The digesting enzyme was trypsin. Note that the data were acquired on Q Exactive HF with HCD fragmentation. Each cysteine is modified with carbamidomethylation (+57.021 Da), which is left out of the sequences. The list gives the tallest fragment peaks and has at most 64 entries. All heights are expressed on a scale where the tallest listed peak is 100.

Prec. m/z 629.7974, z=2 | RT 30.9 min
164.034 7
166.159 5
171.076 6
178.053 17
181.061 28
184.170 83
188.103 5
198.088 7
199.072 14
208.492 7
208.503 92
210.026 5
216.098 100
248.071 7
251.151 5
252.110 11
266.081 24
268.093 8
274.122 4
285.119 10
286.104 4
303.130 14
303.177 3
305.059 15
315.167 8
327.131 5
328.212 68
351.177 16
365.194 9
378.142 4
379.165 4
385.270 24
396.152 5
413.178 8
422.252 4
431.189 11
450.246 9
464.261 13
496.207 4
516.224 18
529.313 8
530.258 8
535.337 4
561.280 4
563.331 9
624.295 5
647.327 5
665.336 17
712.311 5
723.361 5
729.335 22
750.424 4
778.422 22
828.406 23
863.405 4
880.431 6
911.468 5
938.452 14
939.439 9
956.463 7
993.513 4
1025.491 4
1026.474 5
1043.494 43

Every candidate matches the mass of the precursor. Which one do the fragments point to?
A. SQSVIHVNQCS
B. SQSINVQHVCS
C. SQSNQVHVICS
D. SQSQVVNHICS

Best fit: D
Counting the matched b and y ions gives 6 for A, 8 for B, 8 for C and 13 for D.

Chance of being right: 0.99
Fragment annotation:
266.081  y2
379.165  y3
516.224  y4
729.335  y6
828.406  y7
956.463  y8
1043.494  y9
216.098  b2
303.130  b3
431.189  b4
530.258  b5
880.431  b8
993.513  b9
248.071  y2-H2O
712.311  y6-NH3
938.452  y8-H2O
939.439  y8-NH3
1025.491  y9-H2O
1026.474  y9-NH3
198.088  b2-H2O
199.072  b2-NH3
285.119  b3-H2O
286.104  b3-NH3
413.178  b4-H2O
863.405  b8-NH3
188.103  a2
251.151  HI internal
252.110  NH internal
274.122  IC internal
315.167  SQV internal
351.177  VNH internal
365.194  NHI internal
450.246  VVNH internal
464.261  VNHI internal